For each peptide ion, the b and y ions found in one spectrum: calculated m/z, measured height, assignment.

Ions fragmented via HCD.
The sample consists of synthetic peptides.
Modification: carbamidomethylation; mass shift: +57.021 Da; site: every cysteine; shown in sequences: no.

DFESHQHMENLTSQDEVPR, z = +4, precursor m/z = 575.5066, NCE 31
136.589 2 <y2(2+)>
175.119 13 <y1>
263.103 10 <b2>
272.172 44 <y2>
308.158 1 <y5(2+)>
371.240 29 <y3>
372.188 1 <y6(2+)>
392.145 4 <b3>
415.704 1 <y7(2+)>
419.165 2 <b10(3+)>
441.180 5 <b7(2+)>
490.542 1 <b12(3+)>
500.283 37 <y4>
506.701 4 <b8(2+)>
562.239 2 <b14(3+)>
571.222 18 <b9(2+)>
615.310 66 <y5>
628.243 100 <b10(2+)>
684.786 30 <b11(2+)>
735.309 9 <b12(2+)>
743.368 9 <y6>
744.295 3 <b6>
778.825 3 <b13(2+)>
830.400 14 <y7>
881.354 7 <b7>
900.368 2 <b15(2+)>
1012.394 3 <b8>
1141.437 4 <b9>
1255.480 4 <b10>
1368.564 1 <b11>

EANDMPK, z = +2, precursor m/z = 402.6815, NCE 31
147.113 39 <y1>
244.166 100 <y2>
375.206 19 <y3>
490.233 19 <y4>
604.276 25 <y5>
675.313 6 <y6>

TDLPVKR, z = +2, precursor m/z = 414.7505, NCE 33
175.119 33 <y1>
217.082 40 <b2>
250.171 24 <y4(2+)>
303.214 5 <y2>
306.713 18 <y5(2+)>
364.227 4 <y6(2+)>
402.282 7 <y3>
499.335 100 <y4>
612.419 22 <y5>
727.446 10 <y6>

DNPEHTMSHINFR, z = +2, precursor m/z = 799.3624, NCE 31
175.119 14 <y1>
230.077 29 <b2>
322.187 7 <y2>
327.130 9 <b3>
436.230 18 <y3>
456.173 4 <b4>
503.250 5 <y8(2+)>
549.314 14 <y4>
571.780 59 <y9(2+)>
593.231 13 <b5>
636.301 11 <y10(2+)>
684.828 97 <y11(2+)>
686.373 19 <y5>
694.279 8 <b6>
741.849 27 <y12(2+)>
773.405 44 <y6>
825.320 4 <b7>
904.446 64 <y7>
1005.493 100 <y8>
1049.411 3 <b9>
1142.552 70 <y9>
1162.495 4 <b10>
1271.595 20 <y10>
1368.648 12 <y11>

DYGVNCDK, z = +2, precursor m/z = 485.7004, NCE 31
147.113 3 <y1>
262.140 6 <y2>
279.098 13 <b2>
336.119 13 <b3>
422.170 13 <y3>
428.187 1 <y7(2+)>
536.213 34 <y4>
635.282 10 <y5>
692.303 100 <y6>

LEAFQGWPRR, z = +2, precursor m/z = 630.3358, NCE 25
175.119 23 <y1>
243.134 10 <b2>
314.171 11 <b3>
400.220 3 <y6(2+)>
428.273 10 <y3>
473.754 3 <y7(2+)>
509.272 100 <y8(2+)>
573.794 7 <y9(2+)>
589.298 4 <b5>
671.374 6 <y5>
799.432 2 <y6>
832.399 3 <b7>
1085.553 16 <b9>

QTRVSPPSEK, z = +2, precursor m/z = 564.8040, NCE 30
147.113 97 <y1>
276.155 21 <y2>
335.188 22 <b6(2+)>
557.293 52 <y5>
572.315 69 <b5>
853.453 24 <b8>
982.495 100 <b9>

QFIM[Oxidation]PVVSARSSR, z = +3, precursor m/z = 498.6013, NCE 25
276.134 4 <b2>
332.180 3 <y6(2+)>
381.714 3 <y7(2+)>
389.218 2 <b3>
431.249 2 <y8(2+)>
479.775 100 <y9(2+)>
553.293 35 <y10(2+)>
609.835 25 <y11(2+)>
683.369 6 <y12(2+)>

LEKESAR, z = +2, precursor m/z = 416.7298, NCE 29
175.119 69 <y1>
243.134 20 <b2>
246.156 3 <y2>
295.666 38 <y5(2+)>
333.188 22 <y3>
360.188 11 <y6(2+)>
462.231 65 <y4>
590.326 100 <y5>
658.341 6 <b6>
719.368 71 <y6>

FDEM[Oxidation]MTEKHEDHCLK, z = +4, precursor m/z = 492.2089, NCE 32
147.113 100 <y1>
263.103 37 <b2>
420.228 36 <y3>
469.711 34 <y7(2+)>
533.759 29 <y8(2+)>
557.286 44 <y4>
606.920 51 <y14(3+)>
607.241 81 <b14(3+)>
648.804 81 <y10(2+)>
672.313 24 <y5>
714.324 87 <y11(2+)>
787.842 32 <y12(2+)>
801.356 32 <y6>
938.415 40 <y7>

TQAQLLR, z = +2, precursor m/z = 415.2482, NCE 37
175.119 41 <y1>
230.114 31 <b2>
288.203 21 <y2>
401.287 23 <y3>
529.346 21 <y4>
600.383 100 <y5>
728.441 6 <y6>

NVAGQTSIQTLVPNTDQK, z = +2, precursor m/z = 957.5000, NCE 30
147.113 3 <y1>
214.119 14 <b2>
275.171 5 <y2>
285.156 14 <b3>
342.177 4 <b4>
470.236 6 <b5>
491.246 3 <y4>
605.289 4 <y5>
702.342 100 <y6>
771.400 3 <b8>
801.410 16 <y7>
914.494 7 <y8>
1000.506 4 <b10>
1015.542 8 <y9>
1143.600 9 <y10>
1212.658 3 <b12>
1343.717 5 <y12>
1444.764 9 <y13>

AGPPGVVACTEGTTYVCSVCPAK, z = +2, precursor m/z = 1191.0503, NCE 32
226.119 5 <b3>
315.203 24 <y3>
475.233 31 <y4>
479.261 31 <b6>
578.330 31 <b7>
661.334 6 <y6>
821.364 26 <y7>
920.433 10 <y8>
1083.496 8 <y9>
1127.021 100 <y21(2+)>
1184.544 7 <y10>
1342.613 9 <y12>
1471.656 6 <y13>
1572.703 9 <y14>
1902.839 7 <y17>